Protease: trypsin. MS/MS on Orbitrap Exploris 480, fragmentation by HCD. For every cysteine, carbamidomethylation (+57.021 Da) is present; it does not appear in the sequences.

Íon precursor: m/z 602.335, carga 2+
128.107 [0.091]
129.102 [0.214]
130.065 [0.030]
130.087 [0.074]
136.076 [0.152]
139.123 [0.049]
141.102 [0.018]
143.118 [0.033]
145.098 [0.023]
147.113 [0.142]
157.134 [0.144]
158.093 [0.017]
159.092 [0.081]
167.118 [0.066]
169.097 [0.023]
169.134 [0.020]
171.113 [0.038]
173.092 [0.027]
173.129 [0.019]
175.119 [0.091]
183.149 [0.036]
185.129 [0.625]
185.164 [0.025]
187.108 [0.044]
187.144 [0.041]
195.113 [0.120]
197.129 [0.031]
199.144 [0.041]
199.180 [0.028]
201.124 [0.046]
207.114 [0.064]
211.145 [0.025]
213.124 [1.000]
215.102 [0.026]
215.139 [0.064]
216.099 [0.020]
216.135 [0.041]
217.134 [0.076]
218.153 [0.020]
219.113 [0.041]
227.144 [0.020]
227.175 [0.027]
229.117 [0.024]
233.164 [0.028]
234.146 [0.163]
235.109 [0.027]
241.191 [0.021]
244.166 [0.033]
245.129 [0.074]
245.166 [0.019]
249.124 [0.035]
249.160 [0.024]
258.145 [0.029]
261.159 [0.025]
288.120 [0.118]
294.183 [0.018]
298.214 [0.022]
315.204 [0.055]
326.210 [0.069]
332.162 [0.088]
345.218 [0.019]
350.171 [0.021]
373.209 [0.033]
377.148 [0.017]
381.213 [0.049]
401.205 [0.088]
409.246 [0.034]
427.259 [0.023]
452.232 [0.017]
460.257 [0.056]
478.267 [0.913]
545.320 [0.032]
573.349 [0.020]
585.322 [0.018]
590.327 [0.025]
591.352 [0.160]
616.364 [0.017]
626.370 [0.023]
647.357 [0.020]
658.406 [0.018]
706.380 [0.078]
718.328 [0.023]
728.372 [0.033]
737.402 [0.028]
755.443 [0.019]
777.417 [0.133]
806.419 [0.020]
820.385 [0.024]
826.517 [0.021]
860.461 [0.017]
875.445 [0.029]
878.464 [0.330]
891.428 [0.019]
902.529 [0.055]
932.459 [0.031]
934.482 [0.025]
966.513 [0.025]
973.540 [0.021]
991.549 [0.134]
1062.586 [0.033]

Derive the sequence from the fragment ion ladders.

Precursor (2+) at m/z 602.335: neutral mass 1202.655 Da.

The y ions, taken from the C-terminus, build up from water plus a proton (19.018):
y1 147.113: +128.095 = K
y2 234.146: +87.033 = S
y3 381.213: +147.067 = F
y4 478.267: +97.054 = P
y5 591.352: +113.085 = L/I
y6 706.380: +115.028 = D
y7 777.417: +71.037 = A
y8 878.464: +101.047 = T
y9 991.549: +113.085 = L/I
y10 1062.586: +71.037 = A
From the final y ion to the whole peptide (MH+): 141.08 = V with the terminal +42.01

The b series is read from the N-terminus and starts from a proton (1.007):
b 213.124: +212.117 = a stretch that the mass alone does not identify
b 326.210: +113.086 = L/I
b 427.259: +101.049 = T

The match is [+42.0106]-VAITADIPFSK (calculated mass 1202.655 Da). Telling L from I takes more than these masses.

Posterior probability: 85%
Labelled peaks: y1 = 147.113; y2 = 234.146; y3 = 381.213; y4 = 478.267; y5 = 591.352; y6 = 706.380; y7 = 777.417; y8 = 878.464; y9 = 991.549; y10 = 1062.586; b2 = 213.124; b3 = 326.210; b4 = 427.259; y1-H2O = 129.102; y1-NH3 = 130.087; y2-H2O = 216.135; y4-H2O = 460.257; y8-H2O = 860.461; y9-H2O = 973.540; b2-H2O = 195.113; b4-H2O = 409.246; a2 = 185.129; a3 = 298.214; int TA-CO = 145.098; int TA = 173.092; int IP-CO = 183.149; int IT-CO = 187.144; int IT-H2O = 197.129; int DI-CO = 201.124; int FS-CO = 207.114; int IP = 211.145; int IT = 215.139; int PF-CO = 217.134; int DI = 229.117; int FS = 235.109; int PF = 245.129; int TAD = 288.120; int PFS = 332.162; int ITAD = 401.205